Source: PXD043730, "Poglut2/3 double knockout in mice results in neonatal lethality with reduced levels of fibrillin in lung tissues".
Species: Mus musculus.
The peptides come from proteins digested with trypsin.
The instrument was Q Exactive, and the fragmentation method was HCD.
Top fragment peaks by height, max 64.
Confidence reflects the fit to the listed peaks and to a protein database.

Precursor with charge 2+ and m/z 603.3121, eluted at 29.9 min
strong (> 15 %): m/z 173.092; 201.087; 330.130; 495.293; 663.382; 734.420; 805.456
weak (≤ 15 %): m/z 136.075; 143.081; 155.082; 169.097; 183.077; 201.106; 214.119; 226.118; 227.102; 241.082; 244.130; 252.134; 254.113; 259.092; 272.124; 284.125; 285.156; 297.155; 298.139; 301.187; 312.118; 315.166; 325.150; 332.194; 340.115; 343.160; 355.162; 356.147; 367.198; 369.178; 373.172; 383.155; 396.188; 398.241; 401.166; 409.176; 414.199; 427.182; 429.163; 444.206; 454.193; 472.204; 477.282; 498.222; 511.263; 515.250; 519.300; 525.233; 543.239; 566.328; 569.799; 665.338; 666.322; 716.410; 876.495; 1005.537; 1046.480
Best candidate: AEEAAAPAPPGPK
P(correct): 99%
Modifications: none; Precursor error: +0.7 ppm; Share of listed intensity explained: 84%; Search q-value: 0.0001; From protein: Semaphorin-3B (Sema3b, Q62177); Residues: 673-685; Species: Mus musculus; Precursor neutral mass: 1204.610 Da
Fragment annotation: internal AA at 143.081, internal PG at 155.082, internal AP at 169.097, a2 at 173.092, b2-H2O at 183.077, b2 at 201.087, internal AAA at 214.119, internal EE-H2O at 241.082, internal PPG at 252.134, internal EAA-H2O at 254.113, internal EE at 259.092, internal EAA at 272.124, y3 at 301.187, b3-H2O at 312.118, b3 at 330.130, y7(2+) at 332.194, internal EAAA at 343.160, a4 at 373.172, b4-H2O at 383.155, y4 at 398.241, b4 at 401.166, a5 at 444.206, b5-H2O at 454.193, b5 at 472.204, y5 at 495.293, a6 at 515.250, b6-H2O at 525.233, b6 at 543.239, y6 at 566.328, y7 at 663.382, y8 at 734.420, y9 at 805.456, y10 at 876.495, y11 at 1005.537